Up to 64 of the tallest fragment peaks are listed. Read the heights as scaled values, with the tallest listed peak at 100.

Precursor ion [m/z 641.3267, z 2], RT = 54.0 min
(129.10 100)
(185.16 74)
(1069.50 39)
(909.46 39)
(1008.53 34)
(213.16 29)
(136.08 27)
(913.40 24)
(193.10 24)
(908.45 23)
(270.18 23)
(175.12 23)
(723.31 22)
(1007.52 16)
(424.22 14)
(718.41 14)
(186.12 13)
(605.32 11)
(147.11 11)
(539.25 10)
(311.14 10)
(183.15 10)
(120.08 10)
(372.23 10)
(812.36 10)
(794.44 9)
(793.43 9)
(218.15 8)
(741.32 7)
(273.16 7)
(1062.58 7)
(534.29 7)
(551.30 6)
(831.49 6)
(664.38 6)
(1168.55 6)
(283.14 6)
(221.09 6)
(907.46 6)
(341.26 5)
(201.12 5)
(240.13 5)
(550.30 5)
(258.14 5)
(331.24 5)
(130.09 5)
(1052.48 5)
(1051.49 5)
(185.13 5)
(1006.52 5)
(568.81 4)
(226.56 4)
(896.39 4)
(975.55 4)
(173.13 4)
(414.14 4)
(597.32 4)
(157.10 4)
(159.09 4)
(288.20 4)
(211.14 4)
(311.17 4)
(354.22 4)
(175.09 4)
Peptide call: IVGVTAW(+15.99)DNYK
Reliability: fairly confident, 90%
Next best: n/a
Mods: oxidation on W7 | Precursor mass error: -1.0 ppm | Bonds covered: 9 of 10 | Source protein: ABC-type Fe3+-hydroxamate transport system, periplasmic component (Ferpe_0795, H9UBL8) | Protein positions: 67-77 | Precursor neutral mass: 1280.639 Da
Explained peaks: 147.11 (y1+) | 424.22 (y3+) | 539.25 (y4+) | 741.32 (y5+) | 812.36 (y6+) | 913.40 (y7+) | 1069.50 (y9+) | 1168.55 (y10+) | 213.16 (b2+) | 270.18 (b3+) | 129.10 (y1-H2O+) | 130.09 (y1-NH3+) | 723.31 (y5-H2O+) | 1051.49 (y9-H2O+) | 185.16 (a2+) | 240.13 (int(GVT-H2O)) | 258.14 (int(GVT)) | 136.08 (imm Y) | 159.09 (imm W)

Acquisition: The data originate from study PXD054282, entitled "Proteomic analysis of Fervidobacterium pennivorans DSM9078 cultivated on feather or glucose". Species: Fervidobacterium pennivorans DSM 9078. The sample: strain: DSM 9078; genome: CP003260. The digest was prepared with trypsin. Source instrument: Orbitrap Exploris 480.